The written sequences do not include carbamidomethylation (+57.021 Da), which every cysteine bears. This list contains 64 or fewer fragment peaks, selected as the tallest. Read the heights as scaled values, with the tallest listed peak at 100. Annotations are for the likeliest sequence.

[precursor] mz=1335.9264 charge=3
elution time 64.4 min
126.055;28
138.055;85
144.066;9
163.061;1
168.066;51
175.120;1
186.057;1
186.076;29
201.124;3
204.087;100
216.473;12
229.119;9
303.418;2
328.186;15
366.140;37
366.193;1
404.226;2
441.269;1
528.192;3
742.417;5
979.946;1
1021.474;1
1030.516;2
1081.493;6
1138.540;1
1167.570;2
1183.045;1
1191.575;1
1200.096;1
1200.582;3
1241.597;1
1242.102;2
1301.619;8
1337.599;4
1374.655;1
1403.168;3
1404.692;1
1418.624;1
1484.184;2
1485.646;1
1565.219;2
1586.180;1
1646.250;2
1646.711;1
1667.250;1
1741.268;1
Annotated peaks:
mz,ion
138.055,HexNAc fragment
144.066,HexNAc fragment
168.066,HexNAc-2H2O
175.120,y1
186.076,HexNAc-H2O
201.124,a2
204.087,HexNAc
229.119,b2
328.186,b3
366.140,HexHexNAc
404.226,y3
441.269,b4
528.192,Hex2HexNAc
742.417,y6
979.946,y16(2+)
1030.516,y8
1167.570,y9
1200.096,Y0(2+)
1301.619,Y1(2+)
1374.655,Y1+Fuc(2+)
1403.168,Y2(2+)
1484.184,Y3(2+)
1565.219,Y4(2+)
1646.250,Y5(2+)
Candidates:
  DLVIPGWN(HexNAc4Hex4Fuc1)SSYHCQPQITQR (0.90)
Modified residues: an N-glycan of composition HexNAc4Hex4Fuc1 on N8
Chemical formula: C167H261N35O76S
Theoretical neutral mass: 4004.7355 Da
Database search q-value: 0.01
Taxon: Mus musculus
Precursor neutral mass: 4004.757 Da
Order not shown by the fragments: D1-L2, P5-Y11, C13-Q14, P15-I17, T18-Q19

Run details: The study covers Homo sapiens and Mus musculus. Digestion of the proteins employed trypsin. The fragments were produced by HCD.